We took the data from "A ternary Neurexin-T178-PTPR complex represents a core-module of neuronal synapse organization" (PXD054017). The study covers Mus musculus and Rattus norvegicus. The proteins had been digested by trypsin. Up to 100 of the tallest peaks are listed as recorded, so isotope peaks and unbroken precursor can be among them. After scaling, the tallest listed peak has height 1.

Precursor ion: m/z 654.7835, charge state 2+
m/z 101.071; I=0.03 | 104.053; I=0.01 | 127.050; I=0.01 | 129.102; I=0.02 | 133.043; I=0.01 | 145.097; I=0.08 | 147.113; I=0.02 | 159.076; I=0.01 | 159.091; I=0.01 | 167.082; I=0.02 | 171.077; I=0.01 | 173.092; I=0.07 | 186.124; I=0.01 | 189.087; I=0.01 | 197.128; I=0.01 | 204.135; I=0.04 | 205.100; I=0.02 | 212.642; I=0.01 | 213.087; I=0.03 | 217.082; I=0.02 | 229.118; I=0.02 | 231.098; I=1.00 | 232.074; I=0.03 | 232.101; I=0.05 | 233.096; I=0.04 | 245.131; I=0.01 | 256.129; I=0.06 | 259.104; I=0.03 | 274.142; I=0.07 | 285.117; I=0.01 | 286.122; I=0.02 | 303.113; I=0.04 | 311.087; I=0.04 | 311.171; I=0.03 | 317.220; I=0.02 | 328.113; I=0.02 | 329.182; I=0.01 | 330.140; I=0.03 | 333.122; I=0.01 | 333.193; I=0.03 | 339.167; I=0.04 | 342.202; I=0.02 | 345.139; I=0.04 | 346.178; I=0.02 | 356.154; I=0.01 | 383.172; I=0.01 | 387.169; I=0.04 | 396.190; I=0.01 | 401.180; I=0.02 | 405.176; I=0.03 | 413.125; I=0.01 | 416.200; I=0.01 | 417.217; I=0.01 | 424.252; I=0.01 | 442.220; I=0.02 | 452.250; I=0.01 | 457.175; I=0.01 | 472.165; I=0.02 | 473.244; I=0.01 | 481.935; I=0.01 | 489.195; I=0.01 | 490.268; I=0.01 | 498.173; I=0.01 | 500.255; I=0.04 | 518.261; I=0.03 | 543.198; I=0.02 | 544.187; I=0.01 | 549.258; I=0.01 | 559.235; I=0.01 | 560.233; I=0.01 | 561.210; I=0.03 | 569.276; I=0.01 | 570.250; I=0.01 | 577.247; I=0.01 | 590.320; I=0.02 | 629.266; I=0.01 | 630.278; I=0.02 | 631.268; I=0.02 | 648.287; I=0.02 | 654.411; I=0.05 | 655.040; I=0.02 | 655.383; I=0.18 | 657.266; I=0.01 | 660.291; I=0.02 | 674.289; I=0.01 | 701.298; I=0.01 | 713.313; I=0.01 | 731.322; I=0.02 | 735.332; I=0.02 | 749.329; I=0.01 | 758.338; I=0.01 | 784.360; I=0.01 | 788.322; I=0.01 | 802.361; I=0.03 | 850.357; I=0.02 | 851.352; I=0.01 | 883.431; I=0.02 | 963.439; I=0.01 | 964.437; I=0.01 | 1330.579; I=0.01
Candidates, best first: {"TATMLC[+57.0215]AASGNPD": "almost certain"}
Modified residues: carbamidomethylation on C6 | Calculated mass: 1307.5486 Da | Error: +2.9 ppm | Bonds covered: 9 of 12 | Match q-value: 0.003 | Neutral mass: 1307.552 Da | Termini: one end was not made by the enzyme | Stretches of unproven order: T1-A2, S9-G10, P12-D13
Ions assigned:
231.098: y2
345.139: y3
489.195: y5
560.233: y6
631.268: y7
173.092: b2
274.142: b3
405.176: b4
518.261: b5
749.329: b7
213.087: y2-18
328.113: y3-17
472.165: y5-17
543.198: y6-17
256.129: b3-18
387.169: b4-18
500.255: b5-18
660.291: b6-18
731.322: b7-18
802.361: b8-18
145.097: a2
490.268: a5
159.076: int. AS
205.100: int. TM-28
232.074: int. C[+57.0215]A
233.096: int. TM
245.131: int. ML
259.104: int. SGN
303.113: int. C[+57.0215]AA
330.140: int. ASGN
346.178: int. TML
356.154: int. SGNP
417.217: int. ATML
104.053: immonium M
133.043: immonium C(cam)
232.101: y2 iso1